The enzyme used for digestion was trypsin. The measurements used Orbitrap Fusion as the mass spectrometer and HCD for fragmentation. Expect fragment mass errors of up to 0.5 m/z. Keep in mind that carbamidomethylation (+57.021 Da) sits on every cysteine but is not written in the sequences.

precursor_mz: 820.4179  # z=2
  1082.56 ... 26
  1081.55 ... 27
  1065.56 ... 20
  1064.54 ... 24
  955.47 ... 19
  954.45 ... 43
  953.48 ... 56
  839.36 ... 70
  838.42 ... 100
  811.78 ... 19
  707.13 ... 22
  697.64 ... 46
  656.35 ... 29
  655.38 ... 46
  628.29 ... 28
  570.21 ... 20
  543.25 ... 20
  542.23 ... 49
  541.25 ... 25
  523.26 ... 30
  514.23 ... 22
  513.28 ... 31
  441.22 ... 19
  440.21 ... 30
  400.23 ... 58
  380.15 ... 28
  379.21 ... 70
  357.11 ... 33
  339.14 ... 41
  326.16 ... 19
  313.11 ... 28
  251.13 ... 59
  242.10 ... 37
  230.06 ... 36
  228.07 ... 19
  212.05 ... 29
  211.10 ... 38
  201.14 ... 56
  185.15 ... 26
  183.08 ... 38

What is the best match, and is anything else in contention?
EVQTTQDPLDISASK[Label:13C(6)15N(2)] - 99%

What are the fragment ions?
{"242.10": "y2", "313.11": "y3", "400.23": "y4", "513.28": "y5", "628.29": "y6", "838.42": "y8", "953.48": "y9", "1081.55": "y10", "357.11": "b3", "1064.54": "y10-NH3", "211.10": "b2-H2O", "339.14": "b3-H2O", "440.21": "b4-H2O", "541.25": "b5-H2O", "542.23": "b5-NH3", "201.14": "a2", "543.25": "b5-NH3 iso1", "839.36": "y8 iso1", "1065.56": "y10-NH3 iso1"}

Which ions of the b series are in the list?
b3.

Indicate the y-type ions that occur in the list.
y2, y3, y4, y5, y6, y8, y9 and y10.